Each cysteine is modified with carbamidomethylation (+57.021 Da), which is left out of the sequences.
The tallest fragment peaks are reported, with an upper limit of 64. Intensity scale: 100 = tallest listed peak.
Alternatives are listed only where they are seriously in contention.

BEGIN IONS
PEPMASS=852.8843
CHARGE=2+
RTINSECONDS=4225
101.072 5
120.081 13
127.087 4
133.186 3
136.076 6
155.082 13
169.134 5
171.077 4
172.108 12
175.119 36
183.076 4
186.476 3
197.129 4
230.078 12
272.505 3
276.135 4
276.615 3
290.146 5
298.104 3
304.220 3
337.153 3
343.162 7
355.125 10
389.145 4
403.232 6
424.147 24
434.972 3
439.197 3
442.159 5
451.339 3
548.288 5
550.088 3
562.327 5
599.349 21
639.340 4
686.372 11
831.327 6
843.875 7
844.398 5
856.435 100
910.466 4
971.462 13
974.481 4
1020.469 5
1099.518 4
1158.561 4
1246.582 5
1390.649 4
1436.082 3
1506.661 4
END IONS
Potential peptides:
* QADGSFQDPCPVLDR, firm
Modifications: only the fixed ones
Calculated monoisotopic mass: 1703.7573 Da
Share of listed intensity explained: 63%
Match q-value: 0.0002
Species: Homo sapiens
Measured neutral mass: 1703.754 Da
Order not fixed by the main ion series: Q1-D3, G4-S5, P9-C10, P11-V12
Fragment assignments:
ion	m/z
a1	101.072
immonium F	120.081
int. PV-CO	169.134
a2	172.108
y1	175.119
b2-NH3	183.076
int. PV	197.129
int. FQ	276.135
y2	290.146
b3-NH3	298.104
b4-NH3	355.125
y3	403.232
b5-NH3	442.159
y5	599.349
b8-H2O	831.327
precursor-H2O(2+)	843.875
y7	856.435
y8	971.462
y9	1099.518
y10	1246.582
y12	1390.649

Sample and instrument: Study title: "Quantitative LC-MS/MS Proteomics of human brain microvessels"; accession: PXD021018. Sampled organism(s): Homo sapiens. Label-free quantitative proteomics of microvessels isolated from human brain samples to measure drug-metabolizing enzymes, transporters and other proteins for use in physiologically based pharmacokinetic models. The samples are individual donor brains. Sample conditions: material: brain microvessels; extract: tryptic peptides (FASP). Protease used: trypsin. Instrument = Q Exactive HF; fragmentation = HCD.